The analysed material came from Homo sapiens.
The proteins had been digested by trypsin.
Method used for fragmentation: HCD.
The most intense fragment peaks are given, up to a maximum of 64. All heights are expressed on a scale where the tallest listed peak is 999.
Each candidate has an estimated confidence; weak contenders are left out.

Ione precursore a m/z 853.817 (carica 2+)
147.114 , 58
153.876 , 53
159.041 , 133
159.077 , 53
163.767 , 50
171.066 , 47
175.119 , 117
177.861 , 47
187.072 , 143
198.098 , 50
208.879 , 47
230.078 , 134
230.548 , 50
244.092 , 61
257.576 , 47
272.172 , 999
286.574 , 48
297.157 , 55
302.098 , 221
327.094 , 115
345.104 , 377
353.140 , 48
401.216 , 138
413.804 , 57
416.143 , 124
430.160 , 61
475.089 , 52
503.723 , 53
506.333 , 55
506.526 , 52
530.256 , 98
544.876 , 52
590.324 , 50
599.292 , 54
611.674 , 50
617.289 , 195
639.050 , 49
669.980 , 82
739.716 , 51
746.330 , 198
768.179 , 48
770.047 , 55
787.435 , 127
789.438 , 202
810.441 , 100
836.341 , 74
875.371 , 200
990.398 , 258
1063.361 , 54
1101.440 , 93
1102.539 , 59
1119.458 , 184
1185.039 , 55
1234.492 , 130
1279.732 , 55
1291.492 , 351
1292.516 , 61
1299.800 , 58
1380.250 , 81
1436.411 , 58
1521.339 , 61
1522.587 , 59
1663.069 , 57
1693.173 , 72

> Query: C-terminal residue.
Arginine (R).

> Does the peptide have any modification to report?
Yes. Modification list: carbamylation on the N-terminus.

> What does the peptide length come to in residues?
Residues: 15.

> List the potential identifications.
  (+43.01)-DADAGDEDEESEEPR 99%

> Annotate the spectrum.
- 272.172: y2
- 345.104: b3
- 1291.492: y11
- 990.398: y8
- 302.098: GDE internal
- 875.371: y7
- 746.330: y6
- 617.289: y5
- 1119.458: y9
- 187.072: AD internal
- 401.216: y3
- 230.078: b2
- 159.041: b1
- 416.143: b4
- 175.119: y1
- 327.094: b3-18
- 530.256: y4
- 1101.440: y9-18
- 244.092: DAG internal
- 159.077: AD-28 internal

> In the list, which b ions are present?
b1, b2, b3 and b4.

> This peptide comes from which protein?
Opioid growth factor receptor (OGFR, Q9NZT2), residues 35 to 49.